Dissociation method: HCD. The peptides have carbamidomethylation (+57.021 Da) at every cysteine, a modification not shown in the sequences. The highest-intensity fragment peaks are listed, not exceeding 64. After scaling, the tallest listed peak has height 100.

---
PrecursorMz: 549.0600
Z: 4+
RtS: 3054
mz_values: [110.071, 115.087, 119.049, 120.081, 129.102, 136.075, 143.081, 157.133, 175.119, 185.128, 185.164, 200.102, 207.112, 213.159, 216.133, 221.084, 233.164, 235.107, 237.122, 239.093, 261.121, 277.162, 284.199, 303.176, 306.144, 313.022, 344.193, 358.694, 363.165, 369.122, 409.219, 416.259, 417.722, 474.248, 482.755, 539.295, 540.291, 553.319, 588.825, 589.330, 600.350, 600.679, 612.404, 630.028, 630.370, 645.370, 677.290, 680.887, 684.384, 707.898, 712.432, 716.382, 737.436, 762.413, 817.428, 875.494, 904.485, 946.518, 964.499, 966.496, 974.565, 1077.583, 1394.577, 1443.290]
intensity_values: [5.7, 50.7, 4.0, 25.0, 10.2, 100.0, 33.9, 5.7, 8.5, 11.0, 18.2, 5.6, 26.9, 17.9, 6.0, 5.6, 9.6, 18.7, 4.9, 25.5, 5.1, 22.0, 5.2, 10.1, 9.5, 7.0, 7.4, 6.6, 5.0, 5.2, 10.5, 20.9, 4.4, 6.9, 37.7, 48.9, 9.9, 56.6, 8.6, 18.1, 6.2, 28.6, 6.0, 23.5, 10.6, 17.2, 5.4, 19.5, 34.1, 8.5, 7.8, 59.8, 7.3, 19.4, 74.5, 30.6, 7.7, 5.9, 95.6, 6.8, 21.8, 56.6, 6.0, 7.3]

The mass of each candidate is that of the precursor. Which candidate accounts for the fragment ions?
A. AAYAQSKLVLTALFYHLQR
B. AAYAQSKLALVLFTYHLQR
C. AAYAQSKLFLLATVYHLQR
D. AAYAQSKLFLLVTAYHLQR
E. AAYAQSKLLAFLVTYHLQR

B
In terms of matched b and y ions, the counts are 13 for A, 22 for B, 13 for C, 13 for D and 17 for E.

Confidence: 99%
What each peak is: 175.119 is y(1)+ | 303.176 is y(2)+ | 416.259 is y(3)+ | 553.319 is y(4)+ | 277.162 is y(4)++ | 716.382 is y(5)+ | 358.694 is y(5)++ | 817.428 is y(6)+ | 409.219 is y(6)++ | 964.499 is y(7)+ | 482.755 is y(7)++ | 1077.583 is y(8)+ | 539.295 is y(8)++ | 588.825 is y(9)++ | 645.370 is y(10)++ | 680.887 is y(11)++ | 737.436 is y(12)++ | 630.028 is y(16)+++ | 684.384 is y(17)+++ | 143.081 is b(2)+ | 306.144 is b(3)+ | 904.485 is b(9)+ | 115.087 is a(2)+ | 157.133 is int LA-CO | 185.128 is int LA | 185.164 is int LV-CO | 200.102 is int AQ | 207.112 is int AY-CO | 213.159 is int LV | 216.133 is int SK | 235.107 is int AY | 284.199 is int ALV | 344.193 is int QSK | 363.165 is int YAQ | 110.071 is imm(H) | 120.081 is imm(F) | 136.075 is imm(Y)